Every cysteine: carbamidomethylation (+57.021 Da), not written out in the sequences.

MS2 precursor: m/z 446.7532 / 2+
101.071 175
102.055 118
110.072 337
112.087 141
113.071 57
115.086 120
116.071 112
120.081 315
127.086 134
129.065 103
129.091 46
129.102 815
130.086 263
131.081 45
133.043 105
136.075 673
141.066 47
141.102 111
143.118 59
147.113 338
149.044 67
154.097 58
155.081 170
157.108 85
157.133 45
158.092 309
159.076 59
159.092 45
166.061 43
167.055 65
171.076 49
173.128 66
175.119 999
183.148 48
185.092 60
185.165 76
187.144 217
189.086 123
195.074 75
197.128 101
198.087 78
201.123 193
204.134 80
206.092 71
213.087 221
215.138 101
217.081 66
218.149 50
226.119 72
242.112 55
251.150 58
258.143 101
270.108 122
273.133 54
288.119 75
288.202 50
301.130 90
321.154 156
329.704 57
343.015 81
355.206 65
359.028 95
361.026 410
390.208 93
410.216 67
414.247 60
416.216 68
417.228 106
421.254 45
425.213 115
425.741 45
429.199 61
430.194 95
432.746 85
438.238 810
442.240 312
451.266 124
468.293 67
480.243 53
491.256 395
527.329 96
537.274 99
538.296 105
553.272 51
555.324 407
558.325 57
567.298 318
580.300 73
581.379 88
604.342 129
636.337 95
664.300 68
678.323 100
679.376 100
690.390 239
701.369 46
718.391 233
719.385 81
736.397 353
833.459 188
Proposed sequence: RGVELYR - 99%
Calculated monoisotopic mass: 891.4926 Da; From protein: Guanine nucleotide-exchange factor SEC12 (Preb, Q9WUQ2); Protein's organism: Mus musculus; Precursor neutral mass: 891.492 Da; Order not fixed by the main ion series: V3-E4
Matched peaks: imm. E at 102.06 | imm. R-NH3 at 112.09 | imm. Y at 136.08 | y1-H2O at 157.11 | y1-NH3 at 158.09 | y1 at 175.12 | y2-NH3 at 321.15 | a4 at 414.25 | b4-NH3 at 425.21 | precursor-NH3 2+ at 438.24 | b4 at 442.24 | y3 at 451.27 | a5 at 527.33 | b5-NH3 at 538.30 | b5 at 555.32 | y5 at 679.38 | a6 at 690.39 | b6 at 718.39 | y6 at 736.40

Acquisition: The sample derives from Mus musculus. The sample: genotype: wild type; material: forebrain; extract: integral membrane fraction (carbonate-extracted); time: adult. enzyme=trypsin.